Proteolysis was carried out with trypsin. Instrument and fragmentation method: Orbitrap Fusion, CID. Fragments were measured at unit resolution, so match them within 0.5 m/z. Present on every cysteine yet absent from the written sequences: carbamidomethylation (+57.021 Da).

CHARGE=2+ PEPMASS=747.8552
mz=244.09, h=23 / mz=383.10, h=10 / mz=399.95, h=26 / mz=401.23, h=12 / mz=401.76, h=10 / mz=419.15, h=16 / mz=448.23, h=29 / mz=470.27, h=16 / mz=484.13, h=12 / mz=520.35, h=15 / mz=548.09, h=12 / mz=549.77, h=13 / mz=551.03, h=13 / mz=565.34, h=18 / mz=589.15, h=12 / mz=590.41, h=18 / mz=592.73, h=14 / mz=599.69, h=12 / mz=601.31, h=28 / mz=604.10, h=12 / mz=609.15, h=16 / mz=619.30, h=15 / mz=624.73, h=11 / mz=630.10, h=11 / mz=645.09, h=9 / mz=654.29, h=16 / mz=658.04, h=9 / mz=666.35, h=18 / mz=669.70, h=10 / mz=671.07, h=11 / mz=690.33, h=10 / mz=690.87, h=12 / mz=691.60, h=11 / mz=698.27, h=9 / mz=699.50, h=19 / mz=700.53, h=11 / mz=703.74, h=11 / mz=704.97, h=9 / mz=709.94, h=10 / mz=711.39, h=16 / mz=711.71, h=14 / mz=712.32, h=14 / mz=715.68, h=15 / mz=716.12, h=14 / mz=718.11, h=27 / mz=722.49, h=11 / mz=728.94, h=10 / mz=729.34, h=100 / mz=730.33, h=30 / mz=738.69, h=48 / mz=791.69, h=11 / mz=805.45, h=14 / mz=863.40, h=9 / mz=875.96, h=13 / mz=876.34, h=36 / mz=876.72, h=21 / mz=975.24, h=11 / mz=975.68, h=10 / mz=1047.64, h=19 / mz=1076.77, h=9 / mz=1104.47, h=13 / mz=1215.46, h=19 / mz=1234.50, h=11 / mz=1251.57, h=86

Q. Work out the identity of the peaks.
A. 244.09 -> y2, 448.23 -> y4, 805.45 -> y7, 876.34 -> y8, 975.68 -> y9, 419.15 -> b4, 520.35 -> b5, 619.30 -> b6, 690.33 -> b7, 1047.64 -> b10, 1104.47 -> b11, 1251.57 -> b12, 401.23 -> b4-H2O, 601.31 -> b6-H2O, 1234.50 -> b12-NH3, 738.69 -> precursor-H2O^2

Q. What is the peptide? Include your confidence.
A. TTSETVATQQGM[+15.9949]PK
Confidence: confident, 99%
Other candidates: none close

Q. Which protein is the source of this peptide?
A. Cation/H+ exchanger transmembrane domain-containing protein (AB1Y20_016835, A0AB34ID18), residues 414 to 427.

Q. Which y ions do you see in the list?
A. y2, y4, y7, y8 and y9.

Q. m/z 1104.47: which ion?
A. Peak m/z 1104.47 -> b11: the first 11 residues (TTSETVATQQG), charge 1+.

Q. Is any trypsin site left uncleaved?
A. There are none.